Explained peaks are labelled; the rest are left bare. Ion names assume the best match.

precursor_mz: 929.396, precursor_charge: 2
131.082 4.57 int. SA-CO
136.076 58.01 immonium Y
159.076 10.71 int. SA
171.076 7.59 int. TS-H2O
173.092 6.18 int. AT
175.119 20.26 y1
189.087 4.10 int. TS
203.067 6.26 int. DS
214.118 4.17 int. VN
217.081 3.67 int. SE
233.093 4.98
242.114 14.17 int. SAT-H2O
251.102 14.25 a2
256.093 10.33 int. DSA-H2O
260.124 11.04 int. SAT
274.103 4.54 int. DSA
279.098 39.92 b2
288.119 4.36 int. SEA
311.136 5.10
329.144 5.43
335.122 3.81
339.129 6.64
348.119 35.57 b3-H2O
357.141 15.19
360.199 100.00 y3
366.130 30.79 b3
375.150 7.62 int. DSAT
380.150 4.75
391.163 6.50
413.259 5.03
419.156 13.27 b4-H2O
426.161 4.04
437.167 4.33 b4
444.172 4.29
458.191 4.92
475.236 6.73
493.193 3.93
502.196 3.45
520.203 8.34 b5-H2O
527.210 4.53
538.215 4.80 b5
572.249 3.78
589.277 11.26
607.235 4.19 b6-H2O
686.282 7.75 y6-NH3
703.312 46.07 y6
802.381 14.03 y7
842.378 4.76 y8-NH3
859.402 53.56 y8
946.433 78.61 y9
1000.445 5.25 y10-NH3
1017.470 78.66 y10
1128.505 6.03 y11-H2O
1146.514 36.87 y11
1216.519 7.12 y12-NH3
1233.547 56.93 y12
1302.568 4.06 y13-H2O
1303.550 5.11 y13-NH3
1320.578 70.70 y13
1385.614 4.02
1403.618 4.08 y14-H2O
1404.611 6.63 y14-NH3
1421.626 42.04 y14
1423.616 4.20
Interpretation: YDSATSSEASGVNNDGQR (confidence 99%)
Modified residues: none
Elemental formula: C72H112N24O34
Matched intensity: 90%
Bonds covered: 13 of 17
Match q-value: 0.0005
From protein: SFRICE_017773 (SFRICE_017773, A0A2H1VA28)
Neutral mass: 1856.777 Da

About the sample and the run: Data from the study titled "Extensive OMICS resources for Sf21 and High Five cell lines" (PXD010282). The study covers Spodoptera frugiperda and Trichoplusia ni. Sample details: strain: Sf21; material: cells; extract: tryptic peptides, high pH reversed-phase prefractionated; method: MaxQuant Andromeda peak list, HCD FTMS. enzyme=trypsin. Processing: isotope clusters collapsed and converted to charge 1; other peaks left as measured.